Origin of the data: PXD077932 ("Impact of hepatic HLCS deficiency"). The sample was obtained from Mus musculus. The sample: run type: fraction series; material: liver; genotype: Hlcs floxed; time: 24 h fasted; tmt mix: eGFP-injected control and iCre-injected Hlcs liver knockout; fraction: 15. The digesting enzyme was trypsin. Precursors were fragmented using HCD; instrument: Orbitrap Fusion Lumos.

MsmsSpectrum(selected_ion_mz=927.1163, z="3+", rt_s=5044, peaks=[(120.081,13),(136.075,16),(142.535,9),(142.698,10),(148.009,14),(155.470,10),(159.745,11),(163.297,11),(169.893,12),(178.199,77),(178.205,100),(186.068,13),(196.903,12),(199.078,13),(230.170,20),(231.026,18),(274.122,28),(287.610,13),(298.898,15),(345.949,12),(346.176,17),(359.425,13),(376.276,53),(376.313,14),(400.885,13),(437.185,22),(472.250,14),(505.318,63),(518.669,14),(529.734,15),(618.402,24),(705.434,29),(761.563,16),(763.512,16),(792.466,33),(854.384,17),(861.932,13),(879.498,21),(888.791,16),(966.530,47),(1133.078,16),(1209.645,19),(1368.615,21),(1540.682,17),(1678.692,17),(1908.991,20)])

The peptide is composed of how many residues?
Number of residues: 23.

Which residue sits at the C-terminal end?
Lysine (K).

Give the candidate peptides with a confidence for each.
LC(cam)YVALDFEQEMATAASSSSLEK(tmt)
Chance of being right: 99%
Other contenders: none close

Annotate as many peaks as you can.
imm. F at 120.081 | imm. Y at 136.075 | intact tag at 230.170 | b2 at 274.122 | y1 at 376.276 | b3 at 437.185 | y2 at 505.318 | y3 at 618.402 | y4 at 705.434 | y5 at 792.466 | y6 at 879.498 | y7 at 966.530 | y10 at 1209.645 | b11 at 1368.615

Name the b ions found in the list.
b2, b3 and b11.

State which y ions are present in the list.
y1, y2, y3, y4, y5, y6, y7 and y10.

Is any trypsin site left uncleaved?
Zero.

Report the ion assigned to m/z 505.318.
The peak at m/z 505.318 is the ion y2, which here means the last 2 residues (EK), charge 1+.